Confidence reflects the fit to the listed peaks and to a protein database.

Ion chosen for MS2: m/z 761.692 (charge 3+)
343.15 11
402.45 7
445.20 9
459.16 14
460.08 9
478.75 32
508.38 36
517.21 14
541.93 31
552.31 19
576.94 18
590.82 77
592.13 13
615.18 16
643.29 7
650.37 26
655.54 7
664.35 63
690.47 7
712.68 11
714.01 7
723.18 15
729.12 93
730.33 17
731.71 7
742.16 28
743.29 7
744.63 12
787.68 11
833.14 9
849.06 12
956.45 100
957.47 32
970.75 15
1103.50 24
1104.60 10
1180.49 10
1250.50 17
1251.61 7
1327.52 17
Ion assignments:
ion	m/z
y9	956.45
p-H3PO4+++	729.12
b8++	590.82
b9++	664.35
y9++	478.75
y9 M+1	957.47
b8-H3PO4++	541.93
y10	1103.50
y10++	552.31
b9	1327.52
y7	730.33
y11	1250.50
b16-H3PO4++ or b15++	970.75
b7++	517.21
y3	343.15
b10++	712.68
y10 M+1	1104.60
b8	1180.49
y6	643.29
y11 M+1	1251.61
a4	690.47
Best hit: (+229.16)-ALS(+79.97)HDSIFFPESGQDPAR [65%]; else (+229.16)-ALSHDS(+79.97)IFFPESGQDPAR [35%]
Positional isomers that this scan does not fully resolve.

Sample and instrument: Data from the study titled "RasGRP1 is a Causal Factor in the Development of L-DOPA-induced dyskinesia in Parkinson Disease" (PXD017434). The biological source of the sample is Mus musculus. Sample conditions: material: striatum; treatment: L-DOPA; extract: phosphopeptide enrichment (Fe-NTA). Digestion: trypsin. Fragmentation by CID; spectra measured on Orbitrap Fusion. The fragment scans are low resolution (about ±0.5 m/z).